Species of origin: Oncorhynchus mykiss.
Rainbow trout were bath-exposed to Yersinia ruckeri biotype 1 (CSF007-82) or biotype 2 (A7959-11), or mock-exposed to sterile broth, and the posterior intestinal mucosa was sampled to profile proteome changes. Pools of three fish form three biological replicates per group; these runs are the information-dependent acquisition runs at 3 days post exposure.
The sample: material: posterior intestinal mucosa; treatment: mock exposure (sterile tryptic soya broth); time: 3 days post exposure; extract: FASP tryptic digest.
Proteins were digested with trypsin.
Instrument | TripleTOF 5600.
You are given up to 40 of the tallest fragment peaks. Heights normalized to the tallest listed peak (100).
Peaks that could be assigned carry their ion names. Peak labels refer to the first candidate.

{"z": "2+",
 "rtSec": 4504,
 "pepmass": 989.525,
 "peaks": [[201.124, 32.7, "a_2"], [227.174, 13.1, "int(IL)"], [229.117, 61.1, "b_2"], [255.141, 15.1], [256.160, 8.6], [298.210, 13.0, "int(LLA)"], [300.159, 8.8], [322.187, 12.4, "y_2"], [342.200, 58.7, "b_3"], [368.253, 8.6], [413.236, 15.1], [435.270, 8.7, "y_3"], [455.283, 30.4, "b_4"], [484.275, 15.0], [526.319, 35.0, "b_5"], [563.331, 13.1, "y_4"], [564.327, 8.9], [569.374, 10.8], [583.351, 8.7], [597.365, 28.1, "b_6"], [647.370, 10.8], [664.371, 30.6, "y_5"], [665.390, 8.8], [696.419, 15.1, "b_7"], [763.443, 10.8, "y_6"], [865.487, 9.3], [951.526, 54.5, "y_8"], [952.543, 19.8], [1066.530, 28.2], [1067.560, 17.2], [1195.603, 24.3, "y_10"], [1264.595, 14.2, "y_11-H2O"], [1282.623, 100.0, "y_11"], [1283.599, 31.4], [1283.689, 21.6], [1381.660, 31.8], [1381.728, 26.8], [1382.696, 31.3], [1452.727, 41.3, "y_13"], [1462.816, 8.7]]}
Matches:
- DILLAAVSEDSTVTQIFR, probability 99%
Modifications: none
Calculated mass: 1977.0419 Da
Bond coverage: 13 of 17
Measured neutral mass: 1977.035 Da